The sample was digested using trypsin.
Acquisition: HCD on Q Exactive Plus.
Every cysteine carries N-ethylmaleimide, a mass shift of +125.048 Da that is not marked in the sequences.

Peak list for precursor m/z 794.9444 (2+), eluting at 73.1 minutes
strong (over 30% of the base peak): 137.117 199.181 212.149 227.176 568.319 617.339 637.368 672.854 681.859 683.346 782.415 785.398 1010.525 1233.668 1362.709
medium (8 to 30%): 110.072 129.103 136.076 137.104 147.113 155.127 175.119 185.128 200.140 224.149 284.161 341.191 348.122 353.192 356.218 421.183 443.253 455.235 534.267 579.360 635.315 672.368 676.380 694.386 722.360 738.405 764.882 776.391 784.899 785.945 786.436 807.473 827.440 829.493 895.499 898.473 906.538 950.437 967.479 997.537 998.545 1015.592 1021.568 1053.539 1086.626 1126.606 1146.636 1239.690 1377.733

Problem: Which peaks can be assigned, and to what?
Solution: 155.127 [y1], 212.149 [y2], 341.191 [y3], 455.235 [y4], 568.319 [y5], 683.346 [y6], 782.415 [y7], 895.499 [y8], 1010.525 [y9], 1146.636 [y10], 1233.668 [y11], 617.339 [y11++], 1362.709 [y12], 681.859 [y12++], 738.405 [y13++], 227.176 [b2], 356.218 [b3], 443.253 [b4], 579.360 [b5], 694.386 [b6], 807.473 [b7], 906.538 [b8], 1021.568 [b9], 1377.733 [b12], 137.117 [y1-H2O], 672.854 [y12-H2O++], 676.380 [b6-H2O], 199.181 [a2], 785.945 [parent-H2O++], 786.436 [parent-NH3++], 224.149 [int(SK[Label:13C(6)15N(2)])], 353.192 [int(ESK[Label:13C(6)15N(2)])]

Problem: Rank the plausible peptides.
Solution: LIESK[Label:13C(6)15N(2)]DIVDLNEGK[Label:13C(6)15N(2)]
Reliability: very high, 99%

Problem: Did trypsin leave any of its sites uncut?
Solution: It has none.